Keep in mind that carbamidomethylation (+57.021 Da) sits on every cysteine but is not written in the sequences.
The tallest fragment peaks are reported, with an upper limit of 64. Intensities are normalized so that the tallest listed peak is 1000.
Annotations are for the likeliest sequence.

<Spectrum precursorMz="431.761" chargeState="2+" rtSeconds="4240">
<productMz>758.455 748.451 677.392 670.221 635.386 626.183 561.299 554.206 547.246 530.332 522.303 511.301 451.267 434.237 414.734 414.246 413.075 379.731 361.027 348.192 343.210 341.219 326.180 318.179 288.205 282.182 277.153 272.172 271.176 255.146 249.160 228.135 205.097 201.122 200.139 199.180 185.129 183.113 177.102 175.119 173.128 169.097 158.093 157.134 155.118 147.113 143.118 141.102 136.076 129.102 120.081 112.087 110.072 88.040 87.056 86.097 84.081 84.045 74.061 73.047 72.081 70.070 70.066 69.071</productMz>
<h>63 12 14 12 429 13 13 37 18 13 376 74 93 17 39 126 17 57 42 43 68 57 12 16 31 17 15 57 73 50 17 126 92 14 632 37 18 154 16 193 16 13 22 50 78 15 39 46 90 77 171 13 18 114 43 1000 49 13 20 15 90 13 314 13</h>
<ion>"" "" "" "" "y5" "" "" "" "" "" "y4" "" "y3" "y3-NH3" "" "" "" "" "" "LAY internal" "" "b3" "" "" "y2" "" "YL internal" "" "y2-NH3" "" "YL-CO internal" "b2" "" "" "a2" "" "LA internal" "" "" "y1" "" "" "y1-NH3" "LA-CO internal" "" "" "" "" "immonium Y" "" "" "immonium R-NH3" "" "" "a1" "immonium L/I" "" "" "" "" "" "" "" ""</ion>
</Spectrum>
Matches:
#1 NLLAYLR (99%)
Formula: C40H67N11O10
Matched intensity: 60%
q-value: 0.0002
Protein match: Small ribosomal subunit protein uS15 (rpsO, Q8DWB3)
Position in protein: 65-71

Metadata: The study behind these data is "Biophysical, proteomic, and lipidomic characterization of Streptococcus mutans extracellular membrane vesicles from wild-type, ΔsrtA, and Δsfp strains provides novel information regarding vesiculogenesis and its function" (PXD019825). Sample species: Streptococcus mutans serotype C. Sample details: material: cytoplasmic membrane; medium: Terleckyj defined medium; genotype: srtA deletion. The enzyme used for digestion was trypsin. The instrument was Q Exactive HF.